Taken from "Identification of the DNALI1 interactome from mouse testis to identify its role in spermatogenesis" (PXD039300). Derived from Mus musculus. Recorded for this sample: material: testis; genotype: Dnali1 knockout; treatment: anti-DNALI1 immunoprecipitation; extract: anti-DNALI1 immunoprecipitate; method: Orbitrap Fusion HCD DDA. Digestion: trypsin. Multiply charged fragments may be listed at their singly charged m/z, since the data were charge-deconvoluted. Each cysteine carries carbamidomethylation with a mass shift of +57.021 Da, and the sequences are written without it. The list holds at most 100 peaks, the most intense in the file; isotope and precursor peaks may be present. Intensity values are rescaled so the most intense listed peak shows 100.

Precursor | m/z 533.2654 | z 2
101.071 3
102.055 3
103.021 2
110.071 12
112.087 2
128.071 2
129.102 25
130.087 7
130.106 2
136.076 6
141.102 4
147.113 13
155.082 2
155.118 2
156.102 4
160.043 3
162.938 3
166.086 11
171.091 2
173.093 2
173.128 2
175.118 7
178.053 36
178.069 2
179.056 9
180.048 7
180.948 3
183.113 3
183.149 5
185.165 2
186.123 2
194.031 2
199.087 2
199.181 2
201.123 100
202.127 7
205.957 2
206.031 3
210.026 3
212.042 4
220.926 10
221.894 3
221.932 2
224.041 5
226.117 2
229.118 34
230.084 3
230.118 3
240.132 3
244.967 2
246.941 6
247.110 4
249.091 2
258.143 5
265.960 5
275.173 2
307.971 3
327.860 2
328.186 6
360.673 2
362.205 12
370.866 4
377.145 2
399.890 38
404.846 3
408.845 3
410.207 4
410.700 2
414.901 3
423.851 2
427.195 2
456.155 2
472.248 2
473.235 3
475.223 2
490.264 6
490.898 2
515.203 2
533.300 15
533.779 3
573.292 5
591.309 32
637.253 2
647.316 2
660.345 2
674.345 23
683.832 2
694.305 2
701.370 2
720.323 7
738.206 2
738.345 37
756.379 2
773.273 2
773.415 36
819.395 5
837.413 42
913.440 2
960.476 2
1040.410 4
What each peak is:
ion	m/z
y1 +K	147.113
y2 +Q	275.173
y3 +S	362.205
y4 +Q	490.264
y5 +T	591.309
y6 +M[Oxidation]	738.345
y7 +V	837.413
b2 +DI	229.118
b3 +V	328.186
b4 +M[Oxidation]	475.223
y1-H2O	129.102
y1-NH3	130.087
y2-NH3	258.143
y4-H2O	472.248
y4-NH3	473.235
y5-H2O	573.292
y6-CH4SO	674.345
y6-H2O²⁺	360.673
y7-CH4SO	773.415
y7-H2O	819.395
y7-H2O²⁺	410.207
y7-NH3²⁺	410.700
a2	201.123
internal-VM[Oxidation]	247.110
internal-M[Oxidation]T	249.091
immonium Q	101.071
y1-H2O iso1	130.106
a2 iso1	202.127
Ranking:
  DIVM[Oxidation]TQSQK | 0.99
Molecular formula: C43H76N12O17S
Theoretical neutral mass: 1064.5172 Da
Precursor error: -0.9 ppm